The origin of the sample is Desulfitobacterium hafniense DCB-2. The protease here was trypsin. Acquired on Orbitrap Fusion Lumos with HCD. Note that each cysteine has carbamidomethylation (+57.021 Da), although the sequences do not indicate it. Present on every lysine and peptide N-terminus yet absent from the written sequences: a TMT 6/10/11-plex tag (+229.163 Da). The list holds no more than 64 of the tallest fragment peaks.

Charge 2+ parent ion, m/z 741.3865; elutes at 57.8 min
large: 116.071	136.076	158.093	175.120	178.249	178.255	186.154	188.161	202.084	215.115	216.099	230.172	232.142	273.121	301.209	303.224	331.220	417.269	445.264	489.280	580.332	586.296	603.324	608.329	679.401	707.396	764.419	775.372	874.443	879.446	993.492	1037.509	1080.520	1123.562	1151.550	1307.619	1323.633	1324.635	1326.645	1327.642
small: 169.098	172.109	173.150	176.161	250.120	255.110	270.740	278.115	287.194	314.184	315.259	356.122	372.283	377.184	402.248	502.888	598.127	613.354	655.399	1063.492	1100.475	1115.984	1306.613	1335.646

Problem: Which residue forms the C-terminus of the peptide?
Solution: R, arginine.

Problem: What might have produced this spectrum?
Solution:
  TNYVGDNSAVGR | 99%

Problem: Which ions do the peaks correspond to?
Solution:
Imm-Y: 136.076
y1-NH3: 158.093
y1: 175.120
internal-NS: 202.084
y2-NH3: 215.115
cleaved tag: 230.172
y2: 232.142
internal-NY-CO: 250.120
internal-NSA-H2O: 255.110
internal-NSA: 273.121
internal-NY: 278.115
a1: 303.224
y3-NH3: 314.184
b1: 331.220
internal-NYV: 377.184
y4: 402.248
a2: 417.269
b2: 445.264
y5: 489.280
a3: 580.332
y6-NH3: 586.296
y6: 603.324
b3: 608.329
a4: 679.401
b4: 707.396
b5: 764.419
y8: 775.372
y9: 874.443
b6: 879.446
b7: 993.492
y10: 1037.509
b8-NH3: 1063.492
b8: 1080.520
a9: 1123.562
b9: 1151.550

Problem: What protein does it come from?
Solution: Peptidase M56 BlaR1 (Dhaf_3222, B8G1I8), residues 360 to 371.

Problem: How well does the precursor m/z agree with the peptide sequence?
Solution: m/z (calc) = 741.3809; error = +7.5 ppm.

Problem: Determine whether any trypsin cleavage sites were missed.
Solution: Missed cleavages: none.

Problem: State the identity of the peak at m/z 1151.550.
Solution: Peak at m/z 1151.550, assigned b9: the first 9 residues (TNYVGDNSA), charge 1+.